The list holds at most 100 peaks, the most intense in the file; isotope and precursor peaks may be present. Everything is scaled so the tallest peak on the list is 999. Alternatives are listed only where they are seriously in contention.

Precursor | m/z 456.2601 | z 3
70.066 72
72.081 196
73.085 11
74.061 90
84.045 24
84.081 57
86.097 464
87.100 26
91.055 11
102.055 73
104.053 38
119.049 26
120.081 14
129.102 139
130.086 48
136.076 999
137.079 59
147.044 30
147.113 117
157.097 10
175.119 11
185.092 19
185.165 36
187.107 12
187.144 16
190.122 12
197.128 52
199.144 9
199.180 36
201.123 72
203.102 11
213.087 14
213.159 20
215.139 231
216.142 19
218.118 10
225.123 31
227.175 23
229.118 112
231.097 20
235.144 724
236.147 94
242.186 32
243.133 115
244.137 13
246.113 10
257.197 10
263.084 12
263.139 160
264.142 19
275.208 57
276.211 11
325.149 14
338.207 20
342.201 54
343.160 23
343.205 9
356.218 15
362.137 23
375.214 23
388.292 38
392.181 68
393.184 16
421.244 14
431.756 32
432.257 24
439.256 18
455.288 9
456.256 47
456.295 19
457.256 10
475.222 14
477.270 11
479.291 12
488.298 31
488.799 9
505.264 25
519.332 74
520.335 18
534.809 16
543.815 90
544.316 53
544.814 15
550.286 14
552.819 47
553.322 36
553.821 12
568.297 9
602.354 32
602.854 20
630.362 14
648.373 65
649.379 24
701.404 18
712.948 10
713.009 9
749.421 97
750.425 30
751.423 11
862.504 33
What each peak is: y(1) +K 147.113 | y(1)++ 74.061 | y(2) +K 275.208 | y(3) +L 388.292 | y(4) +M 519.332 | y(5) +E 648.373 | y(6) +T 749.421 | y(6)++ 375.214 | y(7) +L 862.504 | y(7)++ 431.756 | y(8)++ +L 488.298 | y(9)++ +E 552.819 | y(10)++ +V 602.354 | b(2) +YV 263.139 | b(3) +E 392.181 | b(4) +L 505.264 | y(1)-H2O 129.102 | y(1)-NH3 130.086 | y(2)-H2O 257.197 | y(5)-H2O 630.362 | y(8)-H2O++ 479.291 | y(9)-H2O++ 543.815 | a(2) 235.144 | a(4) 477.270 | p+++ 456.256 | internal LT-CO 187.144 | internal LT-H2O 197.128 | internal LL-CO 199.180 | internal VE-CO 201.123 | internal TE-CO 203.102 | internal TE-H2O 213.087 | internal LT 215.139 | internal EL-H2O 225.123 | internal LL 227.175 | internal VE 229.118 | internal TE 231.097 | internal LK 242.186 | internal EL 243.133 | internal ELL-H2O 338.207 | internal VEL 342.201 | internal ELL 356.218 | internal TEM 362.137 | internal VELL 455.288 | internal LTEM 475.222 | imm V 72.081 | imm E-H2O 84.045 | imm K-NH3 84.081 | imm L/I 86.097 | imm E 102.055 | imm M 104.053 | imm Y 136.076 | imm V isotope 73.085 | imm L/I isotope 87.100 | imm Y isotope 137.079 | internal LT isotope 216.142 | a(2) isotope 236.147 | internal EL isotope 244.137 | b(2) isotope 264.142 | y(2) isotope 276.211 | internal VEL isotope 343.205 | b(3) isotope 393.184 | y(7)++ isotope 432.257 | y(8)++ isotope 488.799 | y(4) isotope 520.335 | y(9)-H2O++ isotope 544.316 | y(9)-H2O++ 2nd isotope 544.814 | y(9)++ isotope 553.322 | y(9)++ 2nd isotope 553.821 | y(10)++ isotope 602.854 | y(5) isotope 649.379 | y(6) isotope 750.425 | y(6) 2nd isotope 751.423
Putative IDs:
1. YVELLTEMLKK, probability 99%
Modifications: none; Monoisotopic mass: 1365.7578 Da; Precursor error: +0.5 ppm; Source protein: Long-chain fatty acid transporter (CNAG_06140, J9VY76); Position in protein: 80-90; Species: Cryptococcus neoformans; Precursor neutral mass: 1365.758 Da; Order not shown by the fragments: none

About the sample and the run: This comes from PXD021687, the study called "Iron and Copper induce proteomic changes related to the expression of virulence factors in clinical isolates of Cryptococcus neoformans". The sample under study is from Cryptococcus neoformans VNI. Conditions of this sample: strain: clinical isolate 2807 (VNI); material: cytoplasmic protein extract of yeast cells; medium: minimal medium. Enzyme used for proteolysis: trypsin. The mass spectrometer was Q Exactive HF.